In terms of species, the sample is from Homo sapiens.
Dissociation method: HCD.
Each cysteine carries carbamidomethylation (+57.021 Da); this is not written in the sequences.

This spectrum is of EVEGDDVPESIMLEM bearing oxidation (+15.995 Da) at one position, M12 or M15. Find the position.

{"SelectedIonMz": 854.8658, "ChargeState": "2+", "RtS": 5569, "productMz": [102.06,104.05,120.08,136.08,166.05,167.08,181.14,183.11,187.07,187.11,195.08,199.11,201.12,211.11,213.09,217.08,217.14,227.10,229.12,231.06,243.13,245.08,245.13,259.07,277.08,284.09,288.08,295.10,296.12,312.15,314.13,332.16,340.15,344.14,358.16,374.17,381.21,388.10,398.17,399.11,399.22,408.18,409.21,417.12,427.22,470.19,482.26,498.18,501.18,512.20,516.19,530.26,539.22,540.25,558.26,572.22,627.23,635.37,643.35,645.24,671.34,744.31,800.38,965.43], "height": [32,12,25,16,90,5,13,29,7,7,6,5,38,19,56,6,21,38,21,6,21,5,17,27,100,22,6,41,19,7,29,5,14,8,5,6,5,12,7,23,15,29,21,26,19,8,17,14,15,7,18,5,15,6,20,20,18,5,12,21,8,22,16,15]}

Modified at M15: EVEGDDVPESIMLEM(+15.99). What is seen for y1 at 166.05, y2 at 295.10 and y3 at 408.18 fits M15 and does not fit M12.

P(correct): 99%
Fragment assignments:
| m/z | ion |
|---|---|
| 102.06 | a1 |
| 104.05 | M immonium |
| 166.05 | y1 |
| 187.07 | internal-EG |
| 199.11 | internal-PE-CO |
| 201.12 | a2 |
| 211.11 | b2-H2O |
| 217.08 | internal-ES |
| 217.14 | internal-IM-CO |
| 227.10 | internal-PE |
| 229.12 | b2 |
| 231.06 | internal-DD |
| 243.13 | internal-LE |
| 245.13 | internal-IM |
| 277.08 | y2-H2O |
| 288.08 | internal-GDD |
| 295.10 | y2 |
| 296.12 | internal-PES-H2O |
| 312.15 | internal-DVP |
| 314.13 | internal-PES |
| 332.16 | internal-SIM |
| 340.15 | b3-H2O |
| 358.16 | b3 |
| 374.17 | internal-MLE |
| 408.18 | y3 |
| 417.12 | internal-EGDD |
| 427.22 | internal-PESI |
| 512.20 | b5-H2O |
| 539.22 | y4 |
| 558.26 | internal-PESIM |
| 627.23 | b6-H2O |
| 645.24 | b6 |
| 671.34 | internal-PESIML |
| 744.31 | b7 |
| 965.43 | y8 |